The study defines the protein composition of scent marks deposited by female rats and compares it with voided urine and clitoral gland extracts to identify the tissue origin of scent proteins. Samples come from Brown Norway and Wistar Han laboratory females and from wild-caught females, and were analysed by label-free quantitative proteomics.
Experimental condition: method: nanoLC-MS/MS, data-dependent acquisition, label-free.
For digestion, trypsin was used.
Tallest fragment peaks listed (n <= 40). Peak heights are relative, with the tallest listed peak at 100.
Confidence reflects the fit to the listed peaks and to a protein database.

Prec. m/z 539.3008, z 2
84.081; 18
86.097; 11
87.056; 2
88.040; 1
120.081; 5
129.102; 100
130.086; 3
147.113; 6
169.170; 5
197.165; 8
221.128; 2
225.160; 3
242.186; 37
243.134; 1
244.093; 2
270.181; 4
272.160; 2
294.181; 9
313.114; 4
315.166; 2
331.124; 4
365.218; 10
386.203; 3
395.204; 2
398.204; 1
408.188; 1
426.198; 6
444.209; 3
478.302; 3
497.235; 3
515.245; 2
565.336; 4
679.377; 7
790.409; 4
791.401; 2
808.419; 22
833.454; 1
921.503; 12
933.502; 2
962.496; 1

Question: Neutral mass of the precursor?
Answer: 1076.587 Da, the result of (m/z minus 1.00728) times 2.

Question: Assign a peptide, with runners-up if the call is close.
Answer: (cam)-VLENSLAFK
Estimated probability: 0.85
Close rivals: none

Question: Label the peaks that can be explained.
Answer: y1 +K (147.113), y2 +F (294.181), y3 +A (365.218), y4 +L (478.302), y5 +S (565.336), y6 +N (679.377), y7 +E (808.419), y8 +L (921.503), b2 +(cam)-VL (270.181), y1-NH3 (130.086), y7-H2O (790.409), a1 (129.102), a2 (242.186), internal-LE (243.134), internal-EN (244.093), internal-SLA (272.160), internal-ENS-H2O (313.114), internal-NSL (315.166), internal-ENS (331.124), internal-NSLA (386.203), internal-LENS (444.209), imm K-NH3 (84.081), imm L/I (86.097), imm N (87.056), imm F (120.081)

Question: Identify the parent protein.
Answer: Alpha-2u globulin (Mup4l4, F7EMS3), residues 66 to 74.

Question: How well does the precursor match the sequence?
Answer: +0.4 ppm, based on a calculated m/z of 539.3006.

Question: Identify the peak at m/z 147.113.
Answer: The signal at m/z 147.113 is annotated y1: the last residue (K), charge 1+.